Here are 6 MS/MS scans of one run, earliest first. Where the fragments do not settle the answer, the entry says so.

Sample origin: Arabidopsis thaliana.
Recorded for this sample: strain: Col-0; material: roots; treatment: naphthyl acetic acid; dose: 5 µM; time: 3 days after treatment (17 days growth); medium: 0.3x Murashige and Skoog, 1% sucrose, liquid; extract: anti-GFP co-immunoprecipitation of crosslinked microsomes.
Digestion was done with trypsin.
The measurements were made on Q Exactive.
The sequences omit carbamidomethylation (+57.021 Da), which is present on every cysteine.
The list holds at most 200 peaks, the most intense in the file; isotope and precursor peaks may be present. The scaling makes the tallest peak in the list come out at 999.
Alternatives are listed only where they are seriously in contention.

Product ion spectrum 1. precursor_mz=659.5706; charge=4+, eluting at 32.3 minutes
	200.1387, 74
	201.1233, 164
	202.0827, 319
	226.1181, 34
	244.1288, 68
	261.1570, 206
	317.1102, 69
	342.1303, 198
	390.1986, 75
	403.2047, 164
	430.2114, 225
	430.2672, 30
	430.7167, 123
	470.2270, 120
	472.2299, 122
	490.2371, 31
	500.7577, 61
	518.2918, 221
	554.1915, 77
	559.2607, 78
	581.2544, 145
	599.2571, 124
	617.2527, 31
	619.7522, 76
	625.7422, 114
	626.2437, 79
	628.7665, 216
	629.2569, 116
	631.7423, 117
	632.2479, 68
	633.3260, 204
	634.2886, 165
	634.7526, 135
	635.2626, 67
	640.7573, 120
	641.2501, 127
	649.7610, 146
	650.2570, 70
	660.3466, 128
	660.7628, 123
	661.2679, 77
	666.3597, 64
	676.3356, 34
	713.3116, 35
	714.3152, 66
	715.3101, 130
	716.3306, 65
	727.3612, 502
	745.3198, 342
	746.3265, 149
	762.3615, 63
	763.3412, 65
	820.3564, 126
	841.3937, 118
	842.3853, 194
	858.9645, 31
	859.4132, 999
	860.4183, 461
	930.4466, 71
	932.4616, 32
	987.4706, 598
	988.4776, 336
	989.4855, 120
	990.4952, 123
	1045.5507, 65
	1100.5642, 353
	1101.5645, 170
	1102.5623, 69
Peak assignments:
- 261.1570: y2 +NK
- 390.1986: y3 +E
- 518.2918: y4 +K
- 633.3260: y5 +D
- 762.3615: y6 +E
- 859.4132: y7 +P
- 430.2114: y7 2+
- 930.4466: y8 +A
- 987.4706: y9 +G
- 1100.5642: y10 +L
- 858.9645: y15 2+
- 244.1288: y2-NH3
- 841.3937: y7-H2O
- 842.3853: y7-NH3
- 634.2886: b12-H2O 2+
- 202.0827: internal SN
- 226.1181: internal GAP
- 317.1102: internal NSD
- 342.1303: internal PED
- 470.2270: internal PEDK
- 713.3116: internal PEDKEN
- 430.7167: y7 2+ M+1
- 860.4183: y7 M+1
- 988.4776: y9 M+1
- 989.4855: y9 M+2
- 990.4952: y9 M+3
- 1101.5645: y10 M+1
- 1102.5623: y10 M+2
Leading candidate: SSNSDLEADHKTHLLGAPEDKENK
Conf.: high, 90%
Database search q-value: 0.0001

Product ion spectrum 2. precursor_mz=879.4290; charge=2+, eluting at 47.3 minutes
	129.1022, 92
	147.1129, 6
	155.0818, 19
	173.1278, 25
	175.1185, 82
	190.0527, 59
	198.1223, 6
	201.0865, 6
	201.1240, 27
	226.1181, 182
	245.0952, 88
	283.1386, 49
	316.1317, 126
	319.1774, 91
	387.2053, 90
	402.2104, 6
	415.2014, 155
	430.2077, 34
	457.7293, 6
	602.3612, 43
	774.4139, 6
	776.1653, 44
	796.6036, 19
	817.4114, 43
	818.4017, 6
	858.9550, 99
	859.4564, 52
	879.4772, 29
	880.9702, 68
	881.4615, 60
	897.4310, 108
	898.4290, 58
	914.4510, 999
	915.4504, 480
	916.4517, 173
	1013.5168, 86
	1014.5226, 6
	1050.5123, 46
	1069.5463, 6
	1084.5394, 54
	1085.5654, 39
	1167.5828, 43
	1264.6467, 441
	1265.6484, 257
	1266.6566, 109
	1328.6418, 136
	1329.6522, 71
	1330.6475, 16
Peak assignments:
- 175.1185: y1 +R
- 914.4510: y8
- 457.7293: y8 2+
- 1013.5168: y9 +V
- 1328.6418: y12 +PM[Oxidation]A
- 430.2077: b4
- 897.4310: y8-NH3
- 1264.6467: y12-CH4SO
- 402.2104: a4
- 155.0818: internal GP
- 198.1223: internal PQ-CO
- 226.1181: internal PQ
- 245.0952: internal PM[Oxidation]
- 283.1386: internal GPQ
- 316.1317: internal PM[Oxidation]A
- 415.2014: internal PM[Oxidation]AV
- 898.4290: y8-NH3 M+1
- 915.4504: y8 M+1
- 916.4517: y8 M+2
- 1014.5226: y9 M+1
- 1265.6484: y12-CH4SO M+1
- 1266.6566: y12-CH4SO M+2
- 1329.6522: y12 M+1
- 1330.6475: y12 M+2
Leading candidate: FGPQPM[Oxidation]AVPPAQQMSR
Conf.: high, 90%
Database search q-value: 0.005

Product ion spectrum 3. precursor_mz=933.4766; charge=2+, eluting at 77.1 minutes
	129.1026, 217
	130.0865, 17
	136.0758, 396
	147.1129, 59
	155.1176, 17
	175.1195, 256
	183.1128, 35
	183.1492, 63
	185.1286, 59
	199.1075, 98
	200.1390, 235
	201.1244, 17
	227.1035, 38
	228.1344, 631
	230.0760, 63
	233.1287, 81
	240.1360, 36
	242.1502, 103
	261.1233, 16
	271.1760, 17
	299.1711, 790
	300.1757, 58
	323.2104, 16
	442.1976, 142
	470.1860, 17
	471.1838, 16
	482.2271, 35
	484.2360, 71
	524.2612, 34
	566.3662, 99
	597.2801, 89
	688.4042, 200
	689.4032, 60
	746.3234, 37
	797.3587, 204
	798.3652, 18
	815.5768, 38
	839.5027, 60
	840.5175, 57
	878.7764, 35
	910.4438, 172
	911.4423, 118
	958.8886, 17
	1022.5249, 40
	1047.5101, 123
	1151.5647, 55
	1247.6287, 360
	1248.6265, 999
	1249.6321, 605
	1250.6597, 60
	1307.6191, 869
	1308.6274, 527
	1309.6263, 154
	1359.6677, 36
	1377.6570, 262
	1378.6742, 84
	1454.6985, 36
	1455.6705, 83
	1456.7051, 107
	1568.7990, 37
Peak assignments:
- 175.1195: y1 +R
- 597.2801: y4 +YVC
- 797.3587: y6 +AE
- 910.4438: y7 +L
- 1047.5101: y8 +H
- 524.2612: y8 2+
- 1307.6191: y10 +PY
- 1454.6985: y11 +F
- 228.1344: b2 +NL
- 299.1711: b3 +A
- 200.1390: a2
- 271.1760: a3
- 185.1286: internal LA
- 233.1287: internal PY-CO
- 261.1233: internal PY
- 136.0758: Imm-Y
- 300.1757: b3 M+1
- 798.3652: y6 M+1
- 911.4423: y7 M+1
- 1308.6274: y10 M+1
- 1309.6263: y10 M+2
Leading candidate: NLALFPYHLAEYVCR
Conf.: very high, 99%
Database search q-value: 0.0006

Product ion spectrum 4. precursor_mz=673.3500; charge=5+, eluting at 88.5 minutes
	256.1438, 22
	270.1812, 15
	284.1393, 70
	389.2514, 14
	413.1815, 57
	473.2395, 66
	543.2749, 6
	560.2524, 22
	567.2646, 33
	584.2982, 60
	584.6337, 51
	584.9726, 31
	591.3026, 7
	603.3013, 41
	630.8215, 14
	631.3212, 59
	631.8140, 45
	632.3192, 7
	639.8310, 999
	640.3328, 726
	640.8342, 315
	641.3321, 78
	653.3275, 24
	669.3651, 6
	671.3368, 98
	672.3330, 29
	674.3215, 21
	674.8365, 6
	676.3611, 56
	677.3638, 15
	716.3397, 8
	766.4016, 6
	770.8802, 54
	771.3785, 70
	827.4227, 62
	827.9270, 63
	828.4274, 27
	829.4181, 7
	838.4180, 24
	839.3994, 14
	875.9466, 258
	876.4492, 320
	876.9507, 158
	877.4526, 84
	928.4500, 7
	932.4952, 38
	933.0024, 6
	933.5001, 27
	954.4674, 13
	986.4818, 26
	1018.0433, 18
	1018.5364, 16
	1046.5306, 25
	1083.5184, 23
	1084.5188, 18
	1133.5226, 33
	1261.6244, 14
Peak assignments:
- 389.2514: y3 +TIR
- 676.3611: y6 +SAE
- 928.4500: y8 +HD
- 591.3026: y10 2+ +PR
- 639.8310: y11 2+ +P
- 770.8802: y13 2+ +FD
- 827.4227: y14 2+ +L
- 875.9466: y15 2+ +P
- 584.2982: y15 3+
- 932.4952: y16 2+ +L
- 543.2749: b5
- 671.3368: b7 +GA
- 954.4674: b9 +PW
- 1083.5184: b10 +E
- 1261.6244: y11-NH3
- 630.8215: y11-H2O 2+
- 631.3212: y11-NH3 2+
- 653.3275: b7-H2O
- 256.1438: internal PW-CO
- 270.1812: internal VGL
- 284.1393: internal PW
- 413.1815: internal PWE
- 473.2395: internal PLFD
- 560.2524: internal PWEF
- 603.3013: internal PPRHD
- 716.3397: internal PWEFVG
- 584.6337: y15 3+ M+1
- 584.9726: y15 3+ M+2
- 640.3328: y11 2+ M+1
- 640.8342: y11 2+ M+2
- 641.3321: y11 2+ M+3
- 677.3638: y6 M+1
- 771.3785: y13 2+ M+1
- 827.9270: y14 2+ M+1
- 828.4274: y14 2+ M+2
- 876.4492: y15 2+ M+1
- 876.9507: y15 2+ M+2
- 877.4526: y15 2+ M+3
- 933.0024: y16 2+ M+1
- 1084.5188: b10 M+1
Leading candidate: TKESPGAPWEFVGLLPLFDPPRHDSAETIR
Conf.: high, 90%
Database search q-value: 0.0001

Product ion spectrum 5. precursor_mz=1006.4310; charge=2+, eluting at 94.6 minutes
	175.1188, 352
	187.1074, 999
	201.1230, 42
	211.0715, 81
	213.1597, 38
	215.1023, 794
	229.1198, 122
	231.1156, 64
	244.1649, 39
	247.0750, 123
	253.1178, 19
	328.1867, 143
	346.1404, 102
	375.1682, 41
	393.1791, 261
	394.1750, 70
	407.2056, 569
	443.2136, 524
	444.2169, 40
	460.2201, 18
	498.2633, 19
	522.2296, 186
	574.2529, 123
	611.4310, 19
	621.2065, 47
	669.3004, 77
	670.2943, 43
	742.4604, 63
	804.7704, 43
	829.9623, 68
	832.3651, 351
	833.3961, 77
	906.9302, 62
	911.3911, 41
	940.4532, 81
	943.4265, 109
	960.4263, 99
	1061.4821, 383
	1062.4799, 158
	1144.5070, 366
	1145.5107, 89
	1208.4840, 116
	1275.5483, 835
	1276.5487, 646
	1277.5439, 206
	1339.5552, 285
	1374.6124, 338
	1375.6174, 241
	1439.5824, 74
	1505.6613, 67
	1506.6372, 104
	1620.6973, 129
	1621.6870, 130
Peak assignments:
- 175.1188: y1 +R
- 407.2056: y3 +TM
- 522.2296: y4 +D
- 669.3004: y5 +F
- 832.3651: y6 +Y
- 960.4263: y7 +Q
- 1061.4821: y8 +T
- 1339.5552: y10 +M[Oxidation]M
- 215.1023: b2 +DV
- 328.1867: b3 +L
- 443.2136: b4 +D
- 574.2529: b5 +M
- 1275.5483: y10-CH4SO
- 1374.6124: y11-CH4SO
- 1505.6613: y12-CH4SO
- 187.1074: a2
- 201.1230: internal LD-CO
- 213.1597: internal VL
- 229.1198: internal LD
- 231.1156: internal MV
- 247.0750: internal DM
- 346.1404: internal DMV
- 375.1682: internal TQY-H2O
- 393.1791: internal TQY
- 444.2169: b4 M+1
- 1062.4799: y8 M+1
- 1276.5487: y10-CH4SO M+1
- 1277.5439: y10-CH4SO M+2
- 1375.6174: y11-CH4SO M+1
Leading candidate: DVLDMVM[Oxidation]MTQYFDTMR
Conf.: moderate, 70%
Alternative assignments: DVLDMVMM[Oxidation]TQYFDTMR (very low, 30%)
The site of the modification is ambiguous.
Protein's organism: Arabidopsis thaliana

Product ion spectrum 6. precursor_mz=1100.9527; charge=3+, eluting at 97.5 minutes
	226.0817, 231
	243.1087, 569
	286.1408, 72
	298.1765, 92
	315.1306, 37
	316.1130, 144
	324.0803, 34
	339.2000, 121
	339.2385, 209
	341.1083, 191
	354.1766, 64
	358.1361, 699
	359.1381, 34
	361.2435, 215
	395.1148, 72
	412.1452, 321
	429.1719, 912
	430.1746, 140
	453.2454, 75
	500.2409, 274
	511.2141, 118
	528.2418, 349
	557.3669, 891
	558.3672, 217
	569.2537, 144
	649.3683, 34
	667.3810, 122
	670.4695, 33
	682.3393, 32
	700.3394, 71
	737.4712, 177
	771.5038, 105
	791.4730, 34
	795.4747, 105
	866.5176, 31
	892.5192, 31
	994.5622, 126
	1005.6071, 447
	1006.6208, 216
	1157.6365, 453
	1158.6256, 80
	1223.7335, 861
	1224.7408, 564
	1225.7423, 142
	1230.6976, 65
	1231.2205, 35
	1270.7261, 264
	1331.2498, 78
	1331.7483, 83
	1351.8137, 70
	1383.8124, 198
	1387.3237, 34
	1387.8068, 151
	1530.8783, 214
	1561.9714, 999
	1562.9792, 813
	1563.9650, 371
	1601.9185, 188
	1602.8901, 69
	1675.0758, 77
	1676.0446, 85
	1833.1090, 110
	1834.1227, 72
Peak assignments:
- 361.2435: y3 +TLK
- 557.3669: y5 +PV
- 771.5038: y7 +TL
- 1223.7335: y12
- 1351.8137: y13 +K
- 1561.9714: y15 +PL
- 1675.0758: y16 +L
- 1833.1090: y18 +SA
- 1230.6976: y24 2+
- 1387.3237: y27 2+ +ISI
- 243.1087: b2 +NQ
- 358.1361: b3 +D
- 429.1719: b4 +A
- 528.2418: b5 +V
- 226.0817: b2-NH3
- 341.1083: b3-NH3
- 412.1452: b4-NH3
- 511.2141: b5-NH3
- 286.1408: internal DAV
- 298.1765: internal PVT
- 315.1306: internal QDA
- 316.1130: internal ADE
- 339.2385: internal PLK
- 354.1766: internal PGAQ
- 453.2454: internal PGAQV
- 359.1381: b3 M+1
- 430.1746: b4 M+1
- 558.3672: y5 M+1
- 1224.7408: y12 M+1
- 1225.7423: y12 M+2
- 1562.9792: y15 M+1
- 1834.1227: y18 M+1
Leading candidate: NQDAVISIADEALQSALPLKPGAQVTLPVTLK
Conf.: high, 90%
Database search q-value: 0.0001